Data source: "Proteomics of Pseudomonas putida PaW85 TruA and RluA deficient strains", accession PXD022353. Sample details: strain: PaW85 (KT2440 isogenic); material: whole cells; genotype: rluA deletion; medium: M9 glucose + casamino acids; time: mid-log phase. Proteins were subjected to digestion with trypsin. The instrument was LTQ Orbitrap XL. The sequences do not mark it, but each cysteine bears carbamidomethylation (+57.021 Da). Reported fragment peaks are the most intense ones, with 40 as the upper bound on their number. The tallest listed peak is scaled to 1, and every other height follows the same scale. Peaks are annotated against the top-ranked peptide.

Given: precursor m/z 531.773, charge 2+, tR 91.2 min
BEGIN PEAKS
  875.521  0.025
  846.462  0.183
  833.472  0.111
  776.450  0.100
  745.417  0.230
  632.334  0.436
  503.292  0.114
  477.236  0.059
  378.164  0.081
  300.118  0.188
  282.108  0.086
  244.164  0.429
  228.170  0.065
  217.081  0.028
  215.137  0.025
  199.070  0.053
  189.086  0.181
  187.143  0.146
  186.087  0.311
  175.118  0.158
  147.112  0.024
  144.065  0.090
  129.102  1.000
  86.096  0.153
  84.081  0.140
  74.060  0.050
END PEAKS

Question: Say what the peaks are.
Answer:
632.334: y5+
745.417: y6+
300.118: b3-H2O+
846.462: y7+
189.086: a2+
175.118: y1+
86.096: L/I immonium
503.292: y4+
199.070: b2-H2O+
74.060: T immonium
217.081: b2+

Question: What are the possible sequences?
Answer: DTTLENTLR
Certainty: very high
Other possibilities: none found

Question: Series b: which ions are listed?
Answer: b2.

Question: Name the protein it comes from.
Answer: Helicase HerA central domain-containing protein (PP_4448, Q88EL4), residues 369 to 377.